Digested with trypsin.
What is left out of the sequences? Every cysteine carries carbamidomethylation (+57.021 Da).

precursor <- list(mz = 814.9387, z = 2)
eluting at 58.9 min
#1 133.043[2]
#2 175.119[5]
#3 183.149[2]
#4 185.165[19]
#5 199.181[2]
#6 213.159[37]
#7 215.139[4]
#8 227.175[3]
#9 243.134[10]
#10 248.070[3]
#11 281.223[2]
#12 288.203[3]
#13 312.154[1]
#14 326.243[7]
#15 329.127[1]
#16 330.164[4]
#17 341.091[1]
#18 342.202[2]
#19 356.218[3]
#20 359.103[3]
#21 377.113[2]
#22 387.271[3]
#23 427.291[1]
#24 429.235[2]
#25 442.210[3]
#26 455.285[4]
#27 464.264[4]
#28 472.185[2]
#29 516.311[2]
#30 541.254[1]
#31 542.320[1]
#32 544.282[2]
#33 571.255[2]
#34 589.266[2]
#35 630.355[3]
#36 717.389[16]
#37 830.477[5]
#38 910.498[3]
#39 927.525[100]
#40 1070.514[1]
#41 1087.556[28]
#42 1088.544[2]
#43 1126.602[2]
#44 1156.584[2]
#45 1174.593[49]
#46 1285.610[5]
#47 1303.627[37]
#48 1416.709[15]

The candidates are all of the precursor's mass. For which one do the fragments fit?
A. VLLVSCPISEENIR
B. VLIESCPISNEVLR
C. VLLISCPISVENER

B, that is, VLIESCPISNEVLR. Matches among the b and y ions: 6 for A, 18 for B and 5 for C.

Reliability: confident
Fragment ions: 133.043 = immonium C(cam), 175.119 = y1, 185.165 = a2, 199.181 = int(LI-28), 213.159 = b2, 215.139 = int(IE-28), 227.175 = int(LI), 243.134 = int(IE), 248.070 = int(SC), 288.203 = y2, 312.154 = int(IES-18), 326.243 = b3, 330.164 = int(IES), 342.202 = int(EVL), 356.218 = int(LIE), 359.103 = int(ESC-18), 377.113 = int(ESC), 387.271 = y3, 427.291 = a4, 455.285 = b4, 464.264 = y8^2+, 516.311 = y4, 542.320 = b5, 544.282 = y9^2+, 630.355 = y5, 717.389 = y6, 830.477 = y7, 910.498 = y8-17, 927.525 = y8, 1087.556 = y9, 1156.584 = y10-18, 1174.593 = y10, 1285.610 = y11-18, 1303.627 = y11, 1416.709 = y12